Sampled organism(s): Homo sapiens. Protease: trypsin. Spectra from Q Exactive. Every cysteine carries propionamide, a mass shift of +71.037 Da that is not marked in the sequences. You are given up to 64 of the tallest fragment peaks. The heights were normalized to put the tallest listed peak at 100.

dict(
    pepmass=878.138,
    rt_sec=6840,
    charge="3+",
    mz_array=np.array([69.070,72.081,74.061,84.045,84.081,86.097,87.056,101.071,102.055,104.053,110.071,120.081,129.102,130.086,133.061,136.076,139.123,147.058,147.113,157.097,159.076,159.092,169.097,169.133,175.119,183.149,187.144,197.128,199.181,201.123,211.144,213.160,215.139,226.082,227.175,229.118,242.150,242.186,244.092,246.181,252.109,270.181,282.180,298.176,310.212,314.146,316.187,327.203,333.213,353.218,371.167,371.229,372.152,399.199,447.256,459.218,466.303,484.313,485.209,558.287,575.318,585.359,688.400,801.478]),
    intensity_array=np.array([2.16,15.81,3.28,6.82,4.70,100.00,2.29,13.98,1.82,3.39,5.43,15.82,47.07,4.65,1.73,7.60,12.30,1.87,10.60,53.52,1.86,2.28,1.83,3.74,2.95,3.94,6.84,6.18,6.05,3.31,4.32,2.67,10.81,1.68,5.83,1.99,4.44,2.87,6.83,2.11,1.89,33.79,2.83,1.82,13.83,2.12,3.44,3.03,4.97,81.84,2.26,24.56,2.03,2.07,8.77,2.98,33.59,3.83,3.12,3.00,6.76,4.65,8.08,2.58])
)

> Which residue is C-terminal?
That is lysine (K).

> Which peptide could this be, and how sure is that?
#1 (+43.01)-IITITGTQDQIQNAQYLLQNSVK	0.90

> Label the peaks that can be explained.
147.113 -> y1 +K, 74.061 -> y1^2+, 246.181 -> y2 +V, 333.213 -> y3 +S, 447.256 -> y4 +N, 575.318 -> y5 +Q, 688.400 -> y6 +L, 801.478 -> y7 +L, 157.097 -> b1 +(+43.01)-I, 270.181 -> b2 +I, 371.229 -> b3 +T, 484.313 -> b4 +I, 585.359 -> b5 +T, 130.086 -> y1-17, 316.187 -> y3-17, 558.287 -> y5-17, 353.218 -> b3-18, 466.303 -> b4-18, 129.102 -> a1, 242.186 -> a2, 159.076 -> int. TG, 187.144 -> int. IT-28, 197.128 -> int. IT-18, 199.181 -> int. LL-28, 215.139 -> int. IT, 227.175 -> int. LL, 242.150 -> int. QI, 244.092 -> int. QD, 314.146 -> int. QNA, 372.152 -> int. QDQ, 72.081 -> imm V, 84.045 -> imm Q-17, 84.081 -> imm K-17, 86.097 -> imm L/I, 87.056 -> imm N, 101.071 -> imm Q, 136.076 -> imm Y

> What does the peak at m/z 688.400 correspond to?
For m/z 688.400, the assignment is y6: the last 6 residues (LQNSVK), charge 1+.

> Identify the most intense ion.
m/z 86.097 = imm L/I; the immonium ion of leucine or isoleucine.